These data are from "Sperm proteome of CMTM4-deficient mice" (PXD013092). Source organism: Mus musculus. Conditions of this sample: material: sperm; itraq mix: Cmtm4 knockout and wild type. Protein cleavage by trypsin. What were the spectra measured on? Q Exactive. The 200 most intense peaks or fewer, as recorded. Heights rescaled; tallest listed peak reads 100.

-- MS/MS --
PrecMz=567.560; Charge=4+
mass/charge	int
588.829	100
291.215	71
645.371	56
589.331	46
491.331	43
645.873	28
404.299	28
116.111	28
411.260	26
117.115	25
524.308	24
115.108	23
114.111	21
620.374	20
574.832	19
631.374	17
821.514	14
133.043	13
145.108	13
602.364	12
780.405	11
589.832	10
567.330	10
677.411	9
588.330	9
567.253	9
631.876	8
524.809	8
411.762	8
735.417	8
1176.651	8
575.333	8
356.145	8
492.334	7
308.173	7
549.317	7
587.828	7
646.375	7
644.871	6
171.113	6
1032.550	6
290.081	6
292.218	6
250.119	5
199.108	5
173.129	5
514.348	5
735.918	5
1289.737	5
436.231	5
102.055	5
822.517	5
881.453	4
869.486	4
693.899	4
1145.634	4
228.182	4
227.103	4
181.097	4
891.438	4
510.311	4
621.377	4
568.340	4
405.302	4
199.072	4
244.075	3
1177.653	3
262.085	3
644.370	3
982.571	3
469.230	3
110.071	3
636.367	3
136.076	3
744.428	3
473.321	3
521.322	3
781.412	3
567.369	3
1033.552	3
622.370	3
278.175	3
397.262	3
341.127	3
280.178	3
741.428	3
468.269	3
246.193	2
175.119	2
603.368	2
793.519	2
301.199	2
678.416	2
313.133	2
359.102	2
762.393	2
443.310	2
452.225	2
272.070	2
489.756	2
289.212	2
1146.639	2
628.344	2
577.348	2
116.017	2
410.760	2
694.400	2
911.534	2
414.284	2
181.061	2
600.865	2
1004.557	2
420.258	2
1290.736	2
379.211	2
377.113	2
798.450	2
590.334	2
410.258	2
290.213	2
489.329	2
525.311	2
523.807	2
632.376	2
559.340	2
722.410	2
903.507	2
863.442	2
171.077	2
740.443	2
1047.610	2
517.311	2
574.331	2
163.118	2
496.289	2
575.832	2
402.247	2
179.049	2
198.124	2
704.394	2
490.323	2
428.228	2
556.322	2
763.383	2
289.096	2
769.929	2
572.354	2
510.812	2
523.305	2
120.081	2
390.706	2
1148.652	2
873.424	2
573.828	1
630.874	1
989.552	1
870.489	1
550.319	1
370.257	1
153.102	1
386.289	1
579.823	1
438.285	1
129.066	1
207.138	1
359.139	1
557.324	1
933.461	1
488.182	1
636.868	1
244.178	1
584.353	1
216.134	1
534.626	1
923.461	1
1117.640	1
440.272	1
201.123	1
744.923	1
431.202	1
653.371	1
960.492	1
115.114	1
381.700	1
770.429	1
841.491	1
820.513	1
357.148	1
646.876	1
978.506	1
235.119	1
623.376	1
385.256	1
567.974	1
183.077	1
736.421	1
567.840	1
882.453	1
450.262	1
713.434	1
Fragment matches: immonium E = 102.055 | reporter ion = 114.111 | reporter ion = 115.108 | reporter ion = 115.114 | reporter ion = 116.111 | reporter ion = 117.115 | int(AG) = 129.066 | immonium C(cam) = 133.043 | immonium Y = 136.076 | whole tag = 145.108 | int(GL) = 171.113 | int(SL-CO) = 173.129 | int(PT-H2O) = 181.097 | int(PT) = 199.108 | int(SL) = 201.123 | int(PE) = 227.103 | int(TC[+57.0215]-H2O) = 244.075 | int(TC[+57.0215]) = 262.085 | int(C[+57.0215]E-H2O) = 272.070 | a1 = 280.178 | int(C[+57.0215]E) = 290.081 | y1 = 291.215 | y1 13C = 292.218 | b1 = 308.173 | int(PTC[+57.0215]-H2O) = 341.127 | int(PEE) = 356.145 | int(PEE) 13C = 357.148 | int(C[+57.0215]ES-H2O) = 359.102 | int(PTC[+57.0215]) = 359.139 | int(K[+144.1021]P) = 370.257 | int(C[+57.0215]ES) = 377.113 | b2 = 379.211 | y5-H2O^2 = 381.700 | y2-H2O = 386.289 | y5^2 = 390.706 | y2 = 404.299 | y2 13C = 405.302 | b5^2 = 411.260 | b5^2 13C = 411.762 | b3 = 436.231 | int(GLK[+144.1021]) = 443.310 | int(PEEL) = 469.230 | y3-H2O = 473.321 | int(PTC[+57.0215]E) = 488.182 | y7^2 = 489.756 | y3 = 491.331 | y3 13C = 492.334 | int(AGLK[+144.1021]) = 514.348 | a4 = 521.322 | b7^2 = 524.308 | b7^2 13C = 524.809 | b7^2 13C2 = 525.311 | b4 = 549.317 | b4 13C = 550.319 | b8-H2O^2 = 579.823 | b8^2 = 588.829 | b8^2 13C = 589.331 | b8^2 13C2 = 589.832 | b8^2 13C3 = 590.334 | y4-H2O = 602.364 | y4-H2O 13C = 603.368 | y4 = 620.374 | y4 13C = 621.377 | int(K[+144.1021]PEE) = 628.344 | b9-H2O^2 = 636.367 | b9-H2O^2 13C = 636.868 | b9^2 = 645.371 | b9^2 13C = 645.873 | b9^2 13C2 = 646.375 | b9^2 13C3 = 646.876 | b10^2 = 693.899 | b10^2 13C = 694.400 | b11-H2O^2 = 735.417 | b11-H2O^2 13C = 735.918 | b11-H2O^2 13C2 = 736.421 | b11^2 = 744.428 | b11^2 13C = 744.923 | y5-H2O = 762.393 | y5-NH3 = 763.383 | y5 = 780.405 | y5 13C = 781.412 | a5 = 793.519 | b5 = 821.514 | b5 13C = 822.517 | y6-H2O = 863.442 | y6 = 881.453 | y6 13C = 882.453 | b14-H2O^2 = 923.461 | y7-H2O = 960.492 | y7 = 978.506 | b7 = 1047.610 | a8 = 1148.652 | b8 = 1176.651 | b8 13C = 1177.653 | b9 = 1289.737 | b9 13C = 1290.736
Top hit: [+144.1021]-YAGLK[+144.1021]PEELPTC[+57.0215]ESLK[+144.1021]
Confidence: 0.90
Modifications: an iTRAQ 4-plex tag on the N-terminus, an iTRAQ 4-plex tag on K5, carbamidomethylation on C12 and an iTRAQ 4-plex tag on K16 | Molecular formula: C93[13C]9H167N22[15N]3O30S | Calculated monoisotopic mass: 2266.2244 Da | Matched intensity: 75% | Cleavages seen: 14 of 15 | Measured neutral mass: 2266.211 Da | Residues whose order the peaks leave open: P6-E7